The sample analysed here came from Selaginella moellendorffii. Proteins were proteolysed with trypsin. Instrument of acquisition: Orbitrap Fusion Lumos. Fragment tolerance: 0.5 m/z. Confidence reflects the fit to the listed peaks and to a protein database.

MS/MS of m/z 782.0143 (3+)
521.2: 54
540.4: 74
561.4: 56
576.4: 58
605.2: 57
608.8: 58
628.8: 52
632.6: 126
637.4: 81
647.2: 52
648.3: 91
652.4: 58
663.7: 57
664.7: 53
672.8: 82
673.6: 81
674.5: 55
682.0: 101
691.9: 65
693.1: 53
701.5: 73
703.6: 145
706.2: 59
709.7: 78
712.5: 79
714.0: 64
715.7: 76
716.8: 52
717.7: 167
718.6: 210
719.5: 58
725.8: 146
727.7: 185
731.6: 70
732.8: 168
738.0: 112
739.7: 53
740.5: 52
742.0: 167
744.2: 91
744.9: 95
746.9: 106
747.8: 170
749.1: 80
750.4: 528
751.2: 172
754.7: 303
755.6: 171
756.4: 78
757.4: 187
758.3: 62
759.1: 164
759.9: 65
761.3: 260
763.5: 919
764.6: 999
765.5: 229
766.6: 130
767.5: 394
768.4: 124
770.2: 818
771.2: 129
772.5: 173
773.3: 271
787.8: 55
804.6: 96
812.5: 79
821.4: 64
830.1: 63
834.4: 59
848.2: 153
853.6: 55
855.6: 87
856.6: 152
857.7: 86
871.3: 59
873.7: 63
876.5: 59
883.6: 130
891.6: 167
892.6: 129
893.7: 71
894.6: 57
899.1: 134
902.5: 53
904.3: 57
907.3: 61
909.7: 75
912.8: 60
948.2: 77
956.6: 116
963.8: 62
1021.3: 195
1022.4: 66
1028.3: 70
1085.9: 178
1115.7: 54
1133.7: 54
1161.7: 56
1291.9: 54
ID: M(ox)KASEEEASSAASSASTAAQEER (confident)
Modifications: oxidation on M1
Chemical formula: C90H150N28O43S
Calculated monoisotopic mass: 2343.0132 Da
Precursor mass error: +3.3 ppm
Intensity explained: 7%
Bond coverage: 6 of 22
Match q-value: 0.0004
Protein: Uncharacterized protein (SELMODRAFT_450678, D8T0I9)
Location: 54-76
Taxon: Selaginella moellendorffii
Residues whose order the peaks leave open: M1-S13, S14-S16, T17-A19
Fragment annotation:
- 561.4: y4
- 648.3: b13++
- 804.6: y7
- 891.6: y18++ or y8
- 956.6: b20++
- 1021.3: b21++
- 1085.9: b22++